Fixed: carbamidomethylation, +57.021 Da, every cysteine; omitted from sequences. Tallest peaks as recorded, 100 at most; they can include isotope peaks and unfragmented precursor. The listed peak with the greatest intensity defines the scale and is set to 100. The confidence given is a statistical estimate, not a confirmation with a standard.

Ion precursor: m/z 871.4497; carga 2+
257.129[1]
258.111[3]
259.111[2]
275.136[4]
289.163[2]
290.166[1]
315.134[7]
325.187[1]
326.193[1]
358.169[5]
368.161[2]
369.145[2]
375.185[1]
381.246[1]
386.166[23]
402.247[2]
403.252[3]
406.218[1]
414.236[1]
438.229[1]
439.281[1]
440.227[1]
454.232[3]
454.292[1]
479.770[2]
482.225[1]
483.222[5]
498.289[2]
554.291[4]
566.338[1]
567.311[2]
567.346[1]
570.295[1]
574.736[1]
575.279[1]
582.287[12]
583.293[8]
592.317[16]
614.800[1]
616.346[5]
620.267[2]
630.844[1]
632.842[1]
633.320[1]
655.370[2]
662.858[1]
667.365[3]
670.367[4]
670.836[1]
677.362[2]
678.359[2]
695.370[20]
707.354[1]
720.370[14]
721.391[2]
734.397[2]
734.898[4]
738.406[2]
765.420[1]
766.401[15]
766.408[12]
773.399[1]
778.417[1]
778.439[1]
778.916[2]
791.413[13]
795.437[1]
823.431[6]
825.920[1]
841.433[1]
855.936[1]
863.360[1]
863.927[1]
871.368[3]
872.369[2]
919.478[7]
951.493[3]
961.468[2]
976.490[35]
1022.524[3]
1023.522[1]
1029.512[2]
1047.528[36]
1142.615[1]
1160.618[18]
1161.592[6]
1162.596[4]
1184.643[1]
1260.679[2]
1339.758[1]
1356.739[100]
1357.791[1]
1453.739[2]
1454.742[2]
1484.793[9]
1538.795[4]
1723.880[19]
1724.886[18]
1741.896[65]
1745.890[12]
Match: ADAQPVLAGQAQW(+3.99)LNR
Est. probability: 0.90
Mods: oxidation to kynurenine on W13; Elemental formula: C75H120N24O24; Precursor mass error: -3.4 ppm; Protein's organism: Caulobacter vibrioides; Observed mass: 1740.885 Da; Stretches of unproven order: A1-D2, N15-R16
Ions assigned:
289.163	y2
402.247	y3
592.317	y4
720.370	y5
791.413	y6
919.478	y7
976.490	y8
1047.528	y9
1160.618	y10
1356.739	y12
1484.793	y13
778.417	y14++
258.111	b3
386.166	b4
483.222	b5
582.287	b6
695.370	b7
766.408	b8
823.431	b9
951.493	b10
1022.524	b11
1453.739	b14
670.367	y12-NH3++
734.397	y13-NH3++
1538.795	y14-NH3
368.161	b4-H2O
369.145	b4-NH3
677.362	b7-H2O
358.169	a4
554.291	a6
795.437	a9
1741.896	prec
325.187	int(QPV)
583.293	b6 iso1
778.916	y14++ iso1
1023.522	b11 iso1
1454.742	b14 iso1

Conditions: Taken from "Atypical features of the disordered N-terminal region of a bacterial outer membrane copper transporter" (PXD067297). In terms of species, the sample is from Caulobacter vibrioides NA1000. Conditions of this sample: strain: NA1000; medium: PYE. Proteins were digested with trypsin. Tandem mass spectra were obtained on timsTOF Pro.